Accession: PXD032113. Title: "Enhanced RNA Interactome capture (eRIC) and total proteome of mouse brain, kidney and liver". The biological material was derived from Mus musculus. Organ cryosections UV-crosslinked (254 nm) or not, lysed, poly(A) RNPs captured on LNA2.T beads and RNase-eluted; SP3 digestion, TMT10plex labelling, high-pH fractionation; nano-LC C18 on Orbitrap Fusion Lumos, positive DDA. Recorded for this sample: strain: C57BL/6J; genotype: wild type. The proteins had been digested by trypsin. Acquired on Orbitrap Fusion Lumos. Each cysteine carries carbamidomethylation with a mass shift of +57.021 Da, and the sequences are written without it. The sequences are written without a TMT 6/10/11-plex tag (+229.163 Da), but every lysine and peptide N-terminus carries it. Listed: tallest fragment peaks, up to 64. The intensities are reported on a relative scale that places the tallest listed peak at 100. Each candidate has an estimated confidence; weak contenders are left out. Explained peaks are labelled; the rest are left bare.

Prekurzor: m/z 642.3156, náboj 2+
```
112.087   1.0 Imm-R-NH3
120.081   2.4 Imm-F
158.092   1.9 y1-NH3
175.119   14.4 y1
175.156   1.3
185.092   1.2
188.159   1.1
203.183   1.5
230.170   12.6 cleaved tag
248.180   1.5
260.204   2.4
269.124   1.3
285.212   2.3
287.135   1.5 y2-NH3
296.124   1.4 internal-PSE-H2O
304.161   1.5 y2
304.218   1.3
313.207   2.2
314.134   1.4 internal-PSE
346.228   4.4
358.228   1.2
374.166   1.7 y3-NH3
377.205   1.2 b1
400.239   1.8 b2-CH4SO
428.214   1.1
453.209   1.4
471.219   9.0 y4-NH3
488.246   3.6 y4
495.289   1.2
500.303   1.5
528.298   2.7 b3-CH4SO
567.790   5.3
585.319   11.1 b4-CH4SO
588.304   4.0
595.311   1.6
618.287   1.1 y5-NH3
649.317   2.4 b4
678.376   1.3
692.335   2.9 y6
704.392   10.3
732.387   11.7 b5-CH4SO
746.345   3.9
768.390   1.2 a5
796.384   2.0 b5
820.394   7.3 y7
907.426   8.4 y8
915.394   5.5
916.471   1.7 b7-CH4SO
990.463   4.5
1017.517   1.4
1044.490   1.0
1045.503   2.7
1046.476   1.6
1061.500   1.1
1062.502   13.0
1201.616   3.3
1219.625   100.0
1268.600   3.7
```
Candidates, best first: {"M(+15.99)SQGFPSER": "99%"}
Chemical formula: C51[13C]4H87N14[15N]O18S | Calculated mass: 1282.6179 Da | Error: -1.0 ppm | Share of listed intensity explained: 36% | Bonds covered: 7 of 8 | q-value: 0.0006 | From protein: Eukaryotic translation initiation factor 4 gamma 3 (Eif4g3, Q80XI3) | Protein positions: 543-551 | Precursor neutral mass: 1282.617 Da | Order not shown by the fragments: P6-S7